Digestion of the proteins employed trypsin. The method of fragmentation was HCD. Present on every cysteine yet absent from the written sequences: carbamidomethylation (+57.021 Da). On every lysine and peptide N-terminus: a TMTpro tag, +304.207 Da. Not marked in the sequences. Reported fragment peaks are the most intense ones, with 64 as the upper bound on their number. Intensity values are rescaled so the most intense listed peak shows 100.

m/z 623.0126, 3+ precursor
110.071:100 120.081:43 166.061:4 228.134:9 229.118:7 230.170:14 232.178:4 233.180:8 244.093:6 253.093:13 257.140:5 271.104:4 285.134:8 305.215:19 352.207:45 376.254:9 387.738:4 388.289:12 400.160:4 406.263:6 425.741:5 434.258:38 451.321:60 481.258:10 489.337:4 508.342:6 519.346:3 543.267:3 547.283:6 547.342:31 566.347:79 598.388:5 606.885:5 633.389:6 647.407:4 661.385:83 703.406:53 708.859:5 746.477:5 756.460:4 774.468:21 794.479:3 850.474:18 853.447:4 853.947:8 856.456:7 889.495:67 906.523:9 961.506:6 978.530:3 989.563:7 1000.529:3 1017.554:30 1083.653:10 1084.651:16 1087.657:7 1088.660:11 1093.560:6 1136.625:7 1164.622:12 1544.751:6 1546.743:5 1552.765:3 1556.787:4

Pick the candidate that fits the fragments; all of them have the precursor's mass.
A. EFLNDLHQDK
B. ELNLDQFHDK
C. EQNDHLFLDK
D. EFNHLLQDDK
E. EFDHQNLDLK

Best fit: B
For the b and y ions, the match counts are 4 for A, 17 for B, 4 for C, 4 for D and 3 for E.

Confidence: secure
Marked peaks: 451.321 y1+ | 566.347 y2+ | 703.406 y3+ | 352.207 y3++ | 850.474 y4+ | 425.741 y4++ | 978.530 y5+ | 1093.560 y6+ | 547.283 y6++ | 434.258 b1+ | 547.342 b2+ | 661.385 b3+ | 774.468 b4+ | 889.495 b5+ | 1017.554 b6+ | 1164.622 b7+ | 708.859 b9++ | 961.506 y5-NH3+ | 481.258 y5-NH3++ | 756.460 b4-H2O+ | 1000.529 b6-NH3+ | 406.263 a1+ | 519.346 a2+ | 633.389 a3+ | 746.477 a4+ | 989.563 a6+ | 1136.625 a7+ | 228.134 LN internal | 229.118 LD internal | 244.093 DQ internal | 253.093 HD internal | 257.140 FH-CO internal | 285.134 FH internal | 400.160 FHD internal | 110.071 imm. H | 120.081 imm. F | 305.215 tag ion